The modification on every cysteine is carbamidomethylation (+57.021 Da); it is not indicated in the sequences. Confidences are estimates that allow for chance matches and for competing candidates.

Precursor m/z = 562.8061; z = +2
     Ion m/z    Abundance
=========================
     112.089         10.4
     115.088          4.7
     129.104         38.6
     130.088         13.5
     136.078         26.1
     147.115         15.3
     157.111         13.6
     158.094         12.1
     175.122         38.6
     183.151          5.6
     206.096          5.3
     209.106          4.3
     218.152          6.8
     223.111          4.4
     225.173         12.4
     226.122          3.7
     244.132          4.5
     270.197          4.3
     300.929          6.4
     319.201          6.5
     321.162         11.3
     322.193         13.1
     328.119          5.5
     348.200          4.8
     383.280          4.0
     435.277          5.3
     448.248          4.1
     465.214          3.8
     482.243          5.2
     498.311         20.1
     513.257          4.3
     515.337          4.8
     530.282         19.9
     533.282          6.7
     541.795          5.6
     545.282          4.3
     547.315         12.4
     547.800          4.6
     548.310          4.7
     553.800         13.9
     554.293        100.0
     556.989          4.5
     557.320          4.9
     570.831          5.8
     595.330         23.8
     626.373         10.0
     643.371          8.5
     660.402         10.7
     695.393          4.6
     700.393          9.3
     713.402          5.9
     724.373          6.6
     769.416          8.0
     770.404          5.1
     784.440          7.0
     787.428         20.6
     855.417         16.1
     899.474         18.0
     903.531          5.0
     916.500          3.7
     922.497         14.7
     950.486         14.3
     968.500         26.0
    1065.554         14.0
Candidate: RLMEIGSYR
Chance of being right: 0.99
Modifications: none
Monoisotopic mass: 1123.5808 Da
Error: +15.0 ppm
Backbone bonds with an ion: 8 of 8
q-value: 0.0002
Species: Carnobacterium divergens
Measured neutral mass: 1123.598 Da
Residues whose order the peaks leave open: none
Interpreted peaks:
ion	m/z
R-NH3 immonium	112.089
Y immonium	136.078
y1-H2O	157.111
y1-NH3	158.094
y1	175.122
b2	270.197
y2-NH3	321.162
b5^2	322.193
y4-NH3	465.214
y4	482.243
b4-NH3	513.257
b4	530.282
precursor-H2O^2	553.800
precursor-NH3^2	554.293
y5	595.330
b5	643.371
b6	700.393
y6	724.373
b7-H2O	769.416
b7-NH3	770.404
b7	787.428
y7	855.417
a8	922.497
b8	950.486
y8	968.500

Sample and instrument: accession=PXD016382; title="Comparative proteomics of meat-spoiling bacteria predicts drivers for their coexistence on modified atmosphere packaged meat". Sample details: material: bacterial cells; medium: meat simulation medium; time: exponential growth phase. Digestion: trypsin. Acquired on Q Exactive HF-X with HCD.